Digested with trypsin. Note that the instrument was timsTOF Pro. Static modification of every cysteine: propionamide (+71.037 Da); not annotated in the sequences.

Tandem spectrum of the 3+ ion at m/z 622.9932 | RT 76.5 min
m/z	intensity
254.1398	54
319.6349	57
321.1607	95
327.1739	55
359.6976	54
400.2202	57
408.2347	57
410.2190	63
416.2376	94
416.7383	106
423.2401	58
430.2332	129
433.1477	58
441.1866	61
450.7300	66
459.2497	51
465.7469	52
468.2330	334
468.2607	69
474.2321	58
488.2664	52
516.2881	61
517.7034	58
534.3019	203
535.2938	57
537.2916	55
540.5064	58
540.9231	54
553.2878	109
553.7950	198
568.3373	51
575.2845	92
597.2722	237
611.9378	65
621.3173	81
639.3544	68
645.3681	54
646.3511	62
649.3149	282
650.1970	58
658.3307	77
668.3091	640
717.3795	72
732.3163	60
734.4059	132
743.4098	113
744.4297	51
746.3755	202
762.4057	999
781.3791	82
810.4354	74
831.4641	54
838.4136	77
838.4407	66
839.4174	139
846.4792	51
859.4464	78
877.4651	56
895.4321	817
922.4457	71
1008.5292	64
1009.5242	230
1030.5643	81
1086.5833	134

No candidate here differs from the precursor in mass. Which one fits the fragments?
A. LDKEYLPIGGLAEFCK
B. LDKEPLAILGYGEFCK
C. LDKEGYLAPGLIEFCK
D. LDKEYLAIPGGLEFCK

LDKEYLPIGGLAEFCK, labeled A. Matched fragment ions of the b and y series: 14 for A, 3 for B, 4 for C and 6 for D.

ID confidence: 0.99
Peak labels:
762.4057	b6
895.4321	y8
668.3091	y5
468.2330	y3
649.3149	b5
597.2722	y4
1086.5833	b10
734.4059	a6
430.2332	b7²⁺
553.2878	y10²⁺
321.1607	y2
781.3791	y6
859.4464	b7
838.4136	y7
1008.5292	y9
831.4641	a7